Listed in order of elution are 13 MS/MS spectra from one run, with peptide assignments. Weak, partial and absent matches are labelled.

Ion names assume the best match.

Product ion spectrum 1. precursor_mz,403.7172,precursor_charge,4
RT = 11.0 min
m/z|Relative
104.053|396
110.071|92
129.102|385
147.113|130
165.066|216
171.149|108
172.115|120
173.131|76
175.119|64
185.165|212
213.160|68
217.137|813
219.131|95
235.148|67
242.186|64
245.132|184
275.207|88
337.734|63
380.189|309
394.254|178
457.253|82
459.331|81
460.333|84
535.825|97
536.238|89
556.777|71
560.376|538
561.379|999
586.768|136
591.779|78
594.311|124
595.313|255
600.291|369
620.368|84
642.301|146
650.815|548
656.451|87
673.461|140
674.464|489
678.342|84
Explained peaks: -
ID: no confident match
Observed mass: 1610.840 Da

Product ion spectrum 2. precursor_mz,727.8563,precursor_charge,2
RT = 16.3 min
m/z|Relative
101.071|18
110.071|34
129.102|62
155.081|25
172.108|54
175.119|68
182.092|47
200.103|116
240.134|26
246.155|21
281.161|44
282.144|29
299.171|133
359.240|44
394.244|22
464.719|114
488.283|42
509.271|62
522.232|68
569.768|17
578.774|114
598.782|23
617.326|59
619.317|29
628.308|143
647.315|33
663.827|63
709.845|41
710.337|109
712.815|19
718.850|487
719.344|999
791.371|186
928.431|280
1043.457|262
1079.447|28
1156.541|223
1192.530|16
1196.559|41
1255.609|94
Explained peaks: -
ID: not identified
Observed mass: 1453.698 Da

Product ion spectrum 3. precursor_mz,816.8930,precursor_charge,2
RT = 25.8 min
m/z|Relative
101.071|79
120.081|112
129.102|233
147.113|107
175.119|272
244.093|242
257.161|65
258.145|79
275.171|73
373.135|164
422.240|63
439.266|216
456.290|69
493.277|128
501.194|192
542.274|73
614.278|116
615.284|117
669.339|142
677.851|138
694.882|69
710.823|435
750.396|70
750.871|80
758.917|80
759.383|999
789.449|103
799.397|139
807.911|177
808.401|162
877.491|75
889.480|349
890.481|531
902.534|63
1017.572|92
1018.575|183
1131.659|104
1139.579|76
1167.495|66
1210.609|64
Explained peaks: 175.119 y1 | 501.194 b4 | 373.135 b3 | 614.278 b5 | 120.081 immonium F | 101.071 a1
ID: QEDQIFGSYPGVHR
Conf.: about even
Observed mass: 1631.771 Da
Probable co-eluting peptide: DQEQLKPALDAFQK, 2+, precursor 815.93. Ions: 147.113 y1 | 244.093 b2 | 275.171 y2 | 422.240 y3 | 493.277 y4 | 889.480 y8 | 1017.572 y9

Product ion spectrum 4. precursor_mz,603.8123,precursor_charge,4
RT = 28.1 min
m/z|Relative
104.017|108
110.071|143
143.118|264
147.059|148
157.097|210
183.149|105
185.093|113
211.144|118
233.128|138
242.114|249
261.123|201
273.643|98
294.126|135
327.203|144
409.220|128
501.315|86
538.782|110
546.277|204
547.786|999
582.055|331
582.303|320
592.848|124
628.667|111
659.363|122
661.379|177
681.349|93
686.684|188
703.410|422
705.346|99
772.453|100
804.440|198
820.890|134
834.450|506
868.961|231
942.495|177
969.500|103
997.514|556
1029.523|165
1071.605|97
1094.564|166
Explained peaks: -
ID: none found
Observed mass: 2411.220 Da
Several fragments fit a peptide of similar m/z: IPYMTTIAAAR, 2+, precursor 604.33. Ions: 211.144 b2 | 501.315 y5 | 703.410 y7 | 834.450 y8 | 997.514 y9 | 1094.564 y10

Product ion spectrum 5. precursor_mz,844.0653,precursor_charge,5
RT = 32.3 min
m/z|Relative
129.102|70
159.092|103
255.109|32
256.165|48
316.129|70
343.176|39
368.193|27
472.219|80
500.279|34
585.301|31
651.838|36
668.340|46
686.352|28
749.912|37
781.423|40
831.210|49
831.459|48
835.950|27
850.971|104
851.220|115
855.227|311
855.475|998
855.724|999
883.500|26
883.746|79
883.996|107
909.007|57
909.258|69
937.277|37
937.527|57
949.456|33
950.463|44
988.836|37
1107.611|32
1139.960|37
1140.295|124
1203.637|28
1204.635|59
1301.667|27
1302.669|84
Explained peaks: -
ID: no peptide assigned
Observed mass: 4215.290 Da

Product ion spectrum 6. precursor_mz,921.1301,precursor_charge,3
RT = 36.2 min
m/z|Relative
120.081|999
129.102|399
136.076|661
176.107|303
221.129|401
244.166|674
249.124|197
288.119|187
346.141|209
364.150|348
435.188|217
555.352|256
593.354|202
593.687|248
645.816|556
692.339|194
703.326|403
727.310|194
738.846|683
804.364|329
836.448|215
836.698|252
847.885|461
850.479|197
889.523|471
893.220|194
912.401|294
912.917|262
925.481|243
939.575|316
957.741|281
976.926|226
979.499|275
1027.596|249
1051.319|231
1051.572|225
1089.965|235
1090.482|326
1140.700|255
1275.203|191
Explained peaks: -
ID: no peptide assigned
Observed mass: 2760.368 Da

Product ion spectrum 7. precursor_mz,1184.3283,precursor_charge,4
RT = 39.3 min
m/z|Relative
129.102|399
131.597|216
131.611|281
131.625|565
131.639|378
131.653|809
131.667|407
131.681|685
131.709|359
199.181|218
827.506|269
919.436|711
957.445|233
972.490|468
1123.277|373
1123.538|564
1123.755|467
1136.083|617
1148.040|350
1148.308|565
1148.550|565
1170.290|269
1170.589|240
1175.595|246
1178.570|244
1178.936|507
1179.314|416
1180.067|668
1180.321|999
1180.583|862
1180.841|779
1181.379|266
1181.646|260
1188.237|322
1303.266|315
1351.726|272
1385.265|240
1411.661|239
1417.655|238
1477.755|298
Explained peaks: -
ID: no confident match
Observed mass: 4733.284 Da

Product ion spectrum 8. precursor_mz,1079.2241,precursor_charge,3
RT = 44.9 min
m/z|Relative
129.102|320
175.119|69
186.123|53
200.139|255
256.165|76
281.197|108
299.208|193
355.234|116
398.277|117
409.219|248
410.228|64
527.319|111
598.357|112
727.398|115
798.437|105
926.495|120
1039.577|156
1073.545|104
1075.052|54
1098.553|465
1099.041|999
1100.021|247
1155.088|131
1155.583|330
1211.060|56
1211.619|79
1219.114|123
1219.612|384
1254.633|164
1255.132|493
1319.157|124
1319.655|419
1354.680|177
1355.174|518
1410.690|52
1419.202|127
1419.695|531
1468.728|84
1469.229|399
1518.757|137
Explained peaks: -
ID: unassigned
Observed mass: 3234.650 Da

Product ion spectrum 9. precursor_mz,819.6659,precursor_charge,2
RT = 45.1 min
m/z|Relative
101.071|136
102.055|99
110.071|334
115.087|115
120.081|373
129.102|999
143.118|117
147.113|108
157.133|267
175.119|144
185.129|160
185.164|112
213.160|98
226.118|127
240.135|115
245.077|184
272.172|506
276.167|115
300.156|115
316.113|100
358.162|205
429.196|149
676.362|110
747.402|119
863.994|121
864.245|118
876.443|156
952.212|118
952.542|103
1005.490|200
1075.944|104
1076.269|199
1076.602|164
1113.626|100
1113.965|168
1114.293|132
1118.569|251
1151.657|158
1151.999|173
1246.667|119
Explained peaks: -
ID: unidentified
Observed mass: 1637.317 Da

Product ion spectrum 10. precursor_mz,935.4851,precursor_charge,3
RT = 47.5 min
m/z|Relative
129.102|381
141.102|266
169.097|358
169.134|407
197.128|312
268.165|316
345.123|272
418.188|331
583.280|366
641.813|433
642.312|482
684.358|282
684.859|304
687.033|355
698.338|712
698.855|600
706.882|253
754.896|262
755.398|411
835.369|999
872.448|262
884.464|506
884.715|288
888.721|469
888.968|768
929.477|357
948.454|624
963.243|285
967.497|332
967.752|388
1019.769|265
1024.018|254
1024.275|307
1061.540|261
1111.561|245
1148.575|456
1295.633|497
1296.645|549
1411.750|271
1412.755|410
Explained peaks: -
ID: unassigned
Observed mass: 2803.433 Da

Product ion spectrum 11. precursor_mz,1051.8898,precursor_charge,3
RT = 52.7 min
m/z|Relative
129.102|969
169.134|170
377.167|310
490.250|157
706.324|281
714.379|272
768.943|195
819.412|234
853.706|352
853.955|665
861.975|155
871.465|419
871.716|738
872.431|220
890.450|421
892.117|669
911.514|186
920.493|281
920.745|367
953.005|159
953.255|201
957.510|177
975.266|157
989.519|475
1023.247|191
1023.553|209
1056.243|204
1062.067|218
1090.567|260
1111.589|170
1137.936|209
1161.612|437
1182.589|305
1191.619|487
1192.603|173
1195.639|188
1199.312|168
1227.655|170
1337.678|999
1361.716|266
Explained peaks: -
ID: none found
Observed mass: 3152.648 Da

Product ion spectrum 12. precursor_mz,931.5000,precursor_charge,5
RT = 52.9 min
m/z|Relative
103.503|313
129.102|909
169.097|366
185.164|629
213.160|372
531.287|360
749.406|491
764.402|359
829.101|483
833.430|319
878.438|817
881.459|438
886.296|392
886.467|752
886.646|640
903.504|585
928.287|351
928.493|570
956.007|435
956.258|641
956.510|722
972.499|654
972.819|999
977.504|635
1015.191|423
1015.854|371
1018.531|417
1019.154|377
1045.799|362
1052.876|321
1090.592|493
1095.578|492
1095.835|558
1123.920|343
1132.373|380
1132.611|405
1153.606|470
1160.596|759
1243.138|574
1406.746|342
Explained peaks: -
ID: unknown
Observed mass: 4652.464 Da

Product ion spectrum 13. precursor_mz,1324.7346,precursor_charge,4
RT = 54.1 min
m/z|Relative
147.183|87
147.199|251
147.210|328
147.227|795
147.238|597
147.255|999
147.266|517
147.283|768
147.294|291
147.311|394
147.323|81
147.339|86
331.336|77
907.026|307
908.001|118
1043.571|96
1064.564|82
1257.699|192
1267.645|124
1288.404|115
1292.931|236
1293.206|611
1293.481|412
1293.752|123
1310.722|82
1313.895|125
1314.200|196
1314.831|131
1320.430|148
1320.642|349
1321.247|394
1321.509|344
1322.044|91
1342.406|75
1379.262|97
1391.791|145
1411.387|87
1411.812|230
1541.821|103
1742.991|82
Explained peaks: -
ID: no reliable match
Observed mass: 5294.909 Da

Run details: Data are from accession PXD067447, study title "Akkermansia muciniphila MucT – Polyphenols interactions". Sample origin: Akkermansia muciniphila ATCC BAA-835. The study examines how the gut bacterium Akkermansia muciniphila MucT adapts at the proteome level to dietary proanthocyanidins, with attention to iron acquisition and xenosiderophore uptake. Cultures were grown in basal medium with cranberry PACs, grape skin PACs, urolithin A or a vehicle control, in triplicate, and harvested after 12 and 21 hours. Recorded for this sample: strain: MucT (ATCC BAA-835); material: cells; medium: basal medium; treatment: vehicle control; time: 21 h. Digested with trypsin. MS/MS on Orbitrap Exploris 480, fragmentation by HCD.